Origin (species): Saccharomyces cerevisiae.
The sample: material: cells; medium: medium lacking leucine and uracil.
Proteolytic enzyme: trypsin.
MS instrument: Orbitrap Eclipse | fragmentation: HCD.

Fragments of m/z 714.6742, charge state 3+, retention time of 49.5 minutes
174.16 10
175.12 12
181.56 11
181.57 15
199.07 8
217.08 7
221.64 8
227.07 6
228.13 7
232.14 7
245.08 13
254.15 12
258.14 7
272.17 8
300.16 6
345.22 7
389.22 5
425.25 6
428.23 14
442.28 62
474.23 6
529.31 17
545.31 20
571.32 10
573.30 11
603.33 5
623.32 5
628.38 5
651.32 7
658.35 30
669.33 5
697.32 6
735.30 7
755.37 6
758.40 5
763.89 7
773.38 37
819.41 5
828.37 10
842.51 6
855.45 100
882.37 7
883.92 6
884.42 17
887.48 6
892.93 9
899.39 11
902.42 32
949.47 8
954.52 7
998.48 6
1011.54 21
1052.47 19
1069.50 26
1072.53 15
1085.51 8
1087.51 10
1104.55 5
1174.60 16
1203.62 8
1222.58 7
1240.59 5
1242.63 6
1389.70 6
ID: EDIEEHFK[Acetyl]K[Acetyl]EDSEPLGR (fairly confident, 90%)
Modified residues: acetylation on K8 and acetylation on K9
Precursor error: +4.4 ppm
Explained intensity: 48%
Cleavages seen: 14 of 16
Taxon: Saccharomyces cerevisiae
Neutral mass: 2141.001 Da
Ions assigned:
442.28 → y4+
773.38 → y7+
902.42 → y8+
658.35 → y6+
1052.47 → b8-H2O+
884.42 → y8-H2O+
1072.53 → y9+
245.08 → b2+
175.12 → y1+
899.39 → b14++
571.32 → y5+
892.93 → y14++
949.47 → y15++
221.64 → y4++
345.22 → y3+
1222.58 → b9-H2O+
217.08 → a2+
882.37 → b7-H2O+
763.89 → y12++
735.30 → b6-H2O+
232.14 → y2+
755.37 → y7-H2O+
227.07 → b2-H2O+
425.25 → y4-NH3+
998.48 → y16-NH3++
1242.63 → y10+
883.92 → y14-H2O++
300.16 → K[Acetyl]E internal
1389.70 → y11+
1240.59 → b9+